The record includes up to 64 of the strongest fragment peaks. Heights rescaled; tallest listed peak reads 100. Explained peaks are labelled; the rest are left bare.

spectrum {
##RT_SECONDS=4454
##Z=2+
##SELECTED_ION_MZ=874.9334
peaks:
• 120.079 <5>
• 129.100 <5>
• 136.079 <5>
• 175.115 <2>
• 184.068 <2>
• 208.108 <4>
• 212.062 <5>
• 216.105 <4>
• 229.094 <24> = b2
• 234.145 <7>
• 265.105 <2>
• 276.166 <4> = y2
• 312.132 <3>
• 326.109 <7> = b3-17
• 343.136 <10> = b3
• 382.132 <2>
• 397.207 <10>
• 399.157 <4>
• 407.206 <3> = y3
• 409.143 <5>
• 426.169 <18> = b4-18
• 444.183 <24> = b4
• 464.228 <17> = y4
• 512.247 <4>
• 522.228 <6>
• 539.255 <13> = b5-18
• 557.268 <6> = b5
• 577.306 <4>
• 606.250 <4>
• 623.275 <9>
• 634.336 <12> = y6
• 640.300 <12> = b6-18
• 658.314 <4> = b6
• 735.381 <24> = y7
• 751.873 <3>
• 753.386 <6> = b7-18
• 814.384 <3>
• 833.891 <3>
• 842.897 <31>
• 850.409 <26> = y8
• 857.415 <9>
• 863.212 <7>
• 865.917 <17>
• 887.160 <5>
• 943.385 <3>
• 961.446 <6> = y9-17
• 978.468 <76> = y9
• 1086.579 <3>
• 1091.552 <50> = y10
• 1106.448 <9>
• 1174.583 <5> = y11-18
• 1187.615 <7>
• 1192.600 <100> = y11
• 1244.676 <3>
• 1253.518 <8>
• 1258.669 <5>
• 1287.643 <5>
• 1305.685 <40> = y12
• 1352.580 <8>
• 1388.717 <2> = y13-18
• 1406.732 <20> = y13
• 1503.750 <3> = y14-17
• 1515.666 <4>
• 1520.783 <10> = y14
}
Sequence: NNNTLTIQDTGIGMTR 0.99
Modifications: none
Chemical formula: C70H121N23O27S
Calculated mass: 1747.8523 Da
Mass error: -0.0 ppm
Share of listed intensity explained: 70%
Bonds covered: 12 of 15
Neutral mass: 1747.852 Da

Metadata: The sample was prepared from Paramecium triaurelia. The sample: strain: 51; material: whole cells; time: about 1.5 h before onset of autogamy; extract: anti-FLAG immunoprecipitation. Peptides were produced with trypsin as the protease. Which instrument? LTQ Orbitrap Elite.